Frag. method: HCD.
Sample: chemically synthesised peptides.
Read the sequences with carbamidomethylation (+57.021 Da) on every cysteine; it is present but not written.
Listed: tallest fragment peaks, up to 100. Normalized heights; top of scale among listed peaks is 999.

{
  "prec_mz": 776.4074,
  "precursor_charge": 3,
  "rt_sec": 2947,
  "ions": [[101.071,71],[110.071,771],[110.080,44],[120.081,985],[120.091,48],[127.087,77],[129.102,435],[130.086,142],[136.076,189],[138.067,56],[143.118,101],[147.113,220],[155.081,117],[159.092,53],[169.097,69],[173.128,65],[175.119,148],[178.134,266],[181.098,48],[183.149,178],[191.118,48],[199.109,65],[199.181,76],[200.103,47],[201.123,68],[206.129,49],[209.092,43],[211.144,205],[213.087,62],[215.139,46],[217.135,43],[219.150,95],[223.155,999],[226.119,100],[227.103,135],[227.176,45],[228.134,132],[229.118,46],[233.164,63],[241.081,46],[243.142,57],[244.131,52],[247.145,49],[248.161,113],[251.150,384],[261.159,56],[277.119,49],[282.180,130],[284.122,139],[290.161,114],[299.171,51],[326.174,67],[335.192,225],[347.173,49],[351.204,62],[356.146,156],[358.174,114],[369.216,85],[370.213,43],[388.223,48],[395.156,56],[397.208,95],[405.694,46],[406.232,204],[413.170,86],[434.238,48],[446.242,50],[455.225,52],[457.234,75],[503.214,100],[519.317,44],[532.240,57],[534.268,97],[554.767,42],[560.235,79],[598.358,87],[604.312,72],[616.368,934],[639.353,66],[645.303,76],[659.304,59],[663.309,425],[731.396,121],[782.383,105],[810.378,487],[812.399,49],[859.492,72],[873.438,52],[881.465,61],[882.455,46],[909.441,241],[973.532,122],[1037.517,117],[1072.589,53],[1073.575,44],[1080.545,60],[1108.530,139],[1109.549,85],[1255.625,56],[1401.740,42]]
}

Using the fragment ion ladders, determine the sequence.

Since the precursor at m/z 776.4074 has charge 3+, its neutral mass is 2326.200 Da.

With water plus a proton (19.018) as the starting point, the y ladder from the C-terminus reads:
y1 147.113: +128.095 = K
y2 248.161: +101.048 = T
y3 335.192: +87.031 = S
y4 406.232: +71.040 = A
y5 519.317: +113.085 = L/I
y6 616.368: +97.051 = P
y7 731.396: +115.028 = D
y8 859.492: +128.096 = K
y9 973.532: +114.040 = N
y10 1072.589: +99.057 = V
Interval from the last y ion to the full peptide (MH+): 1254.62 = an unresolved gap

The b series goes from the N-terminus, and its starting value is a proton (1.007):
b2 251.150: +250.143 = a gap that fits H + L/I (order open)
b? 534.268: +283.118 = a gap that fits P + W (order open)
b? 663.309: +129.041 = E
b? 810.378: +147.069 = F
b? 909.441: +99.063 = V
b? 1037.517: +128.076 = Q
b? 1255.625: +218.108 = a gap that fits A + F (order open)

Partial sequence: <250.143><283.118>EFVQ<218.108>VNKDPLASTK. L stands for leucine or isoleucine, which have the same mass.

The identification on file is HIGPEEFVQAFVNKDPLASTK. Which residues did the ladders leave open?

250.143 Da is HI, whose residues add up to 250.143.
283.118 Da is GPE, whose residues add up to 283.117.
218.108 Da is AF, whose residues add up to 218.106.
Calculated mass 2326.196 Da; observed 2326.200 Da.

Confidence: 99%
Ion assignments: 101.07 [Q immonium] | 110.07 [H immonium] | 120.08 [F immonium] | 127.09 [internal GP-CO] | 129.10 [y1-H2O] | 130.09 [y1-NH3] | 147.11 [y1] | 155.08 [internal GP] | 159.09 [y3-H2O++] | 183.15 [internal PL-CO] | 199.11 [internal PE-CO] | 200.10 [internal QA] | 209.09 [internal PE-H2O] | 211.14 [internal PL] | 213.09 [internal DP] | 219.15 [internal FV-CO] | 223.16 [a2] | 227.10 [internal PE] | 228.13 [internal VQ] | 244.13 [internal KD] | 247.15 [internal FV] | 248.16 [y2] | 251.15 [b2] | 277.12 [internal EF] | 282.18 [internal PLA] | 284.12 [internal GPE] | 290.16 [b3-H2O] | 299.17 [internal VQA] | 326.17 [internal DPL] | 335.19 [y3] | 347.17 [internal QAF] | 356.15 [internal PEE] | 358.17 [internal NKD] | 369.22 [internal PLAS] | 388.22 [y4-H2O] | 397.21 [internal IGPE] | 405.69 [b7++] | 406.23 [y4] | 413.17 [internal GPEE] | 446.24 [internal FVQA] | 455.23 [b8++] | 503.21 [internal PEEF] | 519.32 [y5] | 534.27 [b5] | 554.77 [b10++] | 598.36 [y6-H2O] | 616.37 [y6] | 645.30 [b6-H2O] | 663.31 [b6] | 731.40 [y7] | 782.38 [a7] | 810.38 [b7] | 859.49 [y8] | 909.44 [b8] | 973.53 [y9] | 1037.52 [b9] | 1072.59 [y10] | 1080.55 [a10] | 1108.53 [b10] | 1255.63 [b11] | 1401.74 [y13-NH3]